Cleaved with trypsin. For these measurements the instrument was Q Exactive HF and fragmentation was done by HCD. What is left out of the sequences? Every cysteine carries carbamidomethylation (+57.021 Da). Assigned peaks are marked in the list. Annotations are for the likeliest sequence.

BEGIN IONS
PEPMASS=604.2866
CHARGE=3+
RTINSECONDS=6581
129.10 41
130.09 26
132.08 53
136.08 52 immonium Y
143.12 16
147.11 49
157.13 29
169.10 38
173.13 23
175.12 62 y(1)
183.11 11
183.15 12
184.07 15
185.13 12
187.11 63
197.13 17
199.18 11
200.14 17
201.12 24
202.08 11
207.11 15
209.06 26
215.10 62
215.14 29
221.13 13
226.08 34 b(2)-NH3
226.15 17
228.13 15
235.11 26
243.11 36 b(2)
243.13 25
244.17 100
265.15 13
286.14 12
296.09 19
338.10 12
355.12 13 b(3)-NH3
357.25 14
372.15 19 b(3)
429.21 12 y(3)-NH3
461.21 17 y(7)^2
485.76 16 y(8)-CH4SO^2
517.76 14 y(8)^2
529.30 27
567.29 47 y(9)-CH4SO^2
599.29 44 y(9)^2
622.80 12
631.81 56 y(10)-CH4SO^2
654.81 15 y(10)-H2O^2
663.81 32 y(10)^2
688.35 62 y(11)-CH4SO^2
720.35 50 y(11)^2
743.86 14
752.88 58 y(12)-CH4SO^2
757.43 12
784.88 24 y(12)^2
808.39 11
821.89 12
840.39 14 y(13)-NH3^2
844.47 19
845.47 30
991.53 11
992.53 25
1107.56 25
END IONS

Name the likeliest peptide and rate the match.
1. NQELEYIVNDM[+15.9949]RDR (99%)

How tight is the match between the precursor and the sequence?
+3.5 ppm, based on a calculated m/z of 604.2845.

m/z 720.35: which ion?
Peak m/z 720.35 -> y(11)^2: the last 11 residues (LEYIVNDMRDR), charge 2+.

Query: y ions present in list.
y1, y7, y8, y9, y10, y11 and y12.

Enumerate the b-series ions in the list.
b2 and b3.